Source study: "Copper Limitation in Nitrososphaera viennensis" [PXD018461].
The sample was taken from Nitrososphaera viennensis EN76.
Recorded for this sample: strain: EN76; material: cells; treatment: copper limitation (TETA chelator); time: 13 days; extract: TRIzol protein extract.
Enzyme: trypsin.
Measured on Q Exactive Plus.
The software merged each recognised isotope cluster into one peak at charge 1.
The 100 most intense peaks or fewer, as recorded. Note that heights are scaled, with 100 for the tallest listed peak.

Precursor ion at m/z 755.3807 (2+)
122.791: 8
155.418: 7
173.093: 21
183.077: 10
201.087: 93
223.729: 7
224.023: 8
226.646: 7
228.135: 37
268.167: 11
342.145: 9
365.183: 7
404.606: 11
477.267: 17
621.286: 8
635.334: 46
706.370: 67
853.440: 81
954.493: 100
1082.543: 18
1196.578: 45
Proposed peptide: EAINQTFAGTGSSVK 99%
Modifications: none
Elemental formula: C64H104N18O24
Calculated monoisotopic mass: 1508.7471 Da
Mass error: -0.2 ppm
Intensity explained: 86%
Backbone bonds with an ion: 8 of 14
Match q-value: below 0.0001
Species: Nitrososphaera viennensis
Measured neutral mass: 1508.747 Da
Order not shown by the fragments: E1-A2, G9-T10, G11-K15
Fragment ions: 173.093: a2; 183.077: b2-H2O; 201.087: b2; 228.135: int(IN); 477.267: y5; 635.334: y7; 706.370: y8; 853.440: y9; 954.493: y10; 1082.543: y11; 1196.578: y12